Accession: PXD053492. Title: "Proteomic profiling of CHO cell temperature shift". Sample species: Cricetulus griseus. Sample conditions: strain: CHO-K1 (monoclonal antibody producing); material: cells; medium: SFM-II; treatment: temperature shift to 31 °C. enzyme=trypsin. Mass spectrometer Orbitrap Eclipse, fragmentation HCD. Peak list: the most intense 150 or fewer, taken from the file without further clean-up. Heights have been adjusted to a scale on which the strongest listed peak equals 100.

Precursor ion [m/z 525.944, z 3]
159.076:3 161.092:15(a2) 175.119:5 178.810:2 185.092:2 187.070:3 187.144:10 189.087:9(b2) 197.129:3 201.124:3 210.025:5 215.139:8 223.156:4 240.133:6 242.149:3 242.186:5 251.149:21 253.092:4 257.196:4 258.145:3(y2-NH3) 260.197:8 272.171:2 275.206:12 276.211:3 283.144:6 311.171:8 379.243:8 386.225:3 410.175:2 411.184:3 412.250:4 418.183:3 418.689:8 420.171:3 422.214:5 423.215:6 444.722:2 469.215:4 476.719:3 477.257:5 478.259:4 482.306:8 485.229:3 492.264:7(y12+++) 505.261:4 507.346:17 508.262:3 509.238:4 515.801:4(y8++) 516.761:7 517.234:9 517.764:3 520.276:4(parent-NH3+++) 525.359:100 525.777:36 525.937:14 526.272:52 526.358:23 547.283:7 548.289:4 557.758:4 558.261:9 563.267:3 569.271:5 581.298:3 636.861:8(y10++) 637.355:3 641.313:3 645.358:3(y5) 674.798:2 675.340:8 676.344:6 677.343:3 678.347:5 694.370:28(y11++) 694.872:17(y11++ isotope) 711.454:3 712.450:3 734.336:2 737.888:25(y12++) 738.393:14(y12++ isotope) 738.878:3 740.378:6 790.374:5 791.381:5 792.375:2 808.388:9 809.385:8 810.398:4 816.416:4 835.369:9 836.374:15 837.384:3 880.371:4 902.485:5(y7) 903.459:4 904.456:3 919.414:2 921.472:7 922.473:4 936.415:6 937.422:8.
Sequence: TSDLEKEKEQLQK, high, 99%
Mods: none | Matched intensity: 18% | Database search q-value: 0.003 | Observed mass: 1574.810 Da | Order not shown by the fragments: L4-E5, E7-K8, E9-K13